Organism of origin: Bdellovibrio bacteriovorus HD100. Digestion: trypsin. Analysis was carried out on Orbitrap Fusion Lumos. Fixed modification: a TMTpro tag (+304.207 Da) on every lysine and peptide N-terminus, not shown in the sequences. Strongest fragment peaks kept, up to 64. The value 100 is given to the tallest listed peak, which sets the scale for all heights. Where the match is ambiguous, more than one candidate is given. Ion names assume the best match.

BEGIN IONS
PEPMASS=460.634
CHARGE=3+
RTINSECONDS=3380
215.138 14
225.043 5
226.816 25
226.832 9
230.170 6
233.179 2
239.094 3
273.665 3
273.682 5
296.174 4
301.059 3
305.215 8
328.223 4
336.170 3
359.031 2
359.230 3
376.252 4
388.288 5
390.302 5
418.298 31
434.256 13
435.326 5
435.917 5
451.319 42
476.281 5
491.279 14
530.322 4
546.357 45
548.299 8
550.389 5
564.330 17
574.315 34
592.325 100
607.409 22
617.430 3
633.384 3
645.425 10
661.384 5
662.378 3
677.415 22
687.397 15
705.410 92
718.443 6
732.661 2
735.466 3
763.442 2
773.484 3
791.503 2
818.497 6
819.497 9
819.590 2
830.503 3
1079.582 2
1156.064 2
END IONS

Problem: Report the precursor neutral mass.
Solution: Take the m/z, subtract 1.00728, multiply what remains by 3, and you get 1378.880 Da.

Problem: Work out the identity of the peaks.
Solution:
m/z 451.319: y1
m/z 550.389: y2
m/z 607.409: y3
m/z 735.466: y4
m/z 418.298: b1
m/z 546.357: b2
m/z 645.425: b3
m/z 773.484: b4
m/z 830.503: b5
m/z 718.443: y4-NH3
m/z 390.302: a1
m/z 617.430: a3
m/z 305.215: cleaved tag

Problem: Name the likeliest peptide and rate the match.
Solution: IQVQGVK - high, 99%

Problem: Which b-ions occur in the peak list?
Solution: b1, b2, b3, b4 and b5.

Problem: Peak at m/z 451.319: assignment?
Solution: That peak, m/z 451.319, is y1: the last residue (K), charge 1+.

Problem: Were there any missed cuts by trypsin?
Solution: Missed sites: 0.

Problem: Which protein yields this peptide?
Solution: Large ribosomal subunit protein uL24 (rplX, Q6MPB7), residues 35 to 41.